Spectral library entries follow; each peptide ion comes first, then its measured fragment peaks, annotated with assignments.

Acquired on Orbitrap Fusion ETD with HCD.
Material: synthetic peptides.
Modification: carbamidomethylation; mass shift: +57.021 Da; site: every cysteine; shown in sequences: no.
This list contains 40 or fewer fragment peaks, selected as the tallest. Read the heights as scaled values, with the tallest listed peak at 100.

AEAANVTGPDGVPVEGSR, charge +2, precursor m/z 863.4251
<175.1193, 3> <y1>
<178.2188, 11>
<201.0869, 9> <b2>
<257.1248, 8> <internal-AAN>
<272.1247, 16> <b3>
<315.1670, 3> <a4>
<319.1732, 11> <y3>
<343.1613, 10> <b4>
<356.1945, 7> <internal-AANV>
<412.1832, 6>
<440.1782, 9> <b5-NH3>
<457.2046, 9> <b5>
<468.2149, 6>
<485.2373, 6>
<511.2545, 6>
<528.2743, 3> <a6>
<529.2620, 8>
<539.2467, 16> <b6-NH3>
<556.2743, 17> <b6>
<626.3171, 3>
<640.2967, 7> <b7-NH3>
<644.3351, 65> <y6>
<657.3184, 6> <b7>
<697.3179, 4> <b8-NH3>
<744.4305, 2>
<799.3888, 2>
<800.4243, 23> <y8>
<845.3995, 7>
<853.9165, 3>
<854.4205, 9> <parent-H2O 2+>
<854.9156, 11> <parent-NH3 2+>
<914.4764, 3>
<1012.5090, 41> <y10>
<1065.4951, 3> <b12-NH3>
<1069.5284, 62> <y11>
<1082.5093, 4> <b12>
<1088.5463, 8>
<1170.5748, 100> <y12>
<1269.6548, 16> <y13>
<1383.6750, 11> <y14>
Est. probability: 0.99